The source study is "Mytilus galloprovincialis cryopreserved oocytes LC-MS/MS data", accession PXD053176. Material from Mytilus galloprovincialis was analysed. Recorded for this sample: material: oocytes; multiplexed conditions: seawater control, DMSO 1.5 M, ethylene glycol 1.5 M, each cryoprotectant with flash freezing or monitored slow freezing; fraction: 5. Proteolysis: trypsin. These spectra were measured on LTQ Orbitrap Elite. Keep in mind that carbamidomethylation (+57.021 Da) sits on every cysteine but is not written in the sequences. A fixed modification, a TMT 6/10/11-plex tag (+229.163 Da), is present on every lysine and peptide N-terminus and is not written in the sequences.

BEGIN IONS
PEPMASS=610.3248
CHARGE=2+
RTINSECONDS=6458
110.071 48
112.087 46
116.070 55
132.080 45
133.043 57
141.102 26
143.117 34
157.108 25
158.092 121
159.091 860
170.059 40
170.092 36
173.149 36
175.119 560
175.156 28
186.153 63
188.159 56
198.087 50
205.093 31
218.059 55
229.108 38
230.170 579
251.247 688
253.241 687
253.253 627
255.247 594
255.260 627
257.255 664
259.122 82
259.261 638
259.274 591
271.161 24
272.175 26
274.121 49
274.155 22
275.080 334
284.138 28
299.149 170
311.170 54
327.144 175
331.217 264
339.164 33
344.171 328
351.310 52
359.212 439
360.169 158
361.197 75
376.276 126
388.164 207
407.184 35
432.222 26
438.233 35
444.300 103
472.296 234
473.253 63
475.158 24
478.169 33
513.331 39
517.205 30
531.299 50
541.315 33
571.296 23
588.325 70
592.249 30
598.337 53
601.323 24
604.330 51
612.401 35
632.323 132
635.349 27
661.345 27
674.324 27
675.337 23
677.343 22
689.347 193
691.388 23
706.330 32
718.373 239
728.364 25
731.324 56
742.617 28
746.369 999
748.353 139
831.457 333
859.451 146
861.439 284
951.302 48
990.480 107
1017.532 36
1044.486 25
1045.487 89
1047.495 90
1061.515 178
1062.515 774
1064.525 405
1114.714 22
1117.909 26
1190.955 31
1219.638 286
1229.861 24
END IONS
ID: EICGGIWR (firm, 99%)
Mods: only the fixed ones
Mass error: -2.6 ppm
Share of listed intensity explained: 44%
Backbone bonds with an ion: 7 of 7
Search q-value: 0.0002
From protein: CSMD (MGAL_10B076815, A0A8B6GEX6)
Location: 1020-1027
Organism: Mytilus galloprovincialis
Residues the ladder does not order: none
Peak assignments: 175.119: y1 | 361.197: y2 | 531.299: y4 | 588.325: y5 | 748.353: y6 | 861.439: y7 | 359.212: b1 | 472.296: b2 | 632.323: b3 | 689.347: b4 | 746.369: b5 | 859.451: b6 | 157.108: y1-H2O | 158.092: y1-NH3 | 344.171: y2-NH3 | 571.296: y5-NH3 | 731.324: y6-NH3 | 728.364: b5-H2O | 331.217: a1 | 444.300: a2 | 604.330: a3 | 718.373: a5 | 831.457: a6 | 601.323: p-H2O^2+ | 1219.638: p | 275.080: int CGG | 388.164: int ICGG | 112.087: immonium R-NH3 | 133.043: immonium C(cam) | 159.091: immonium W | 230.170: cleaved tag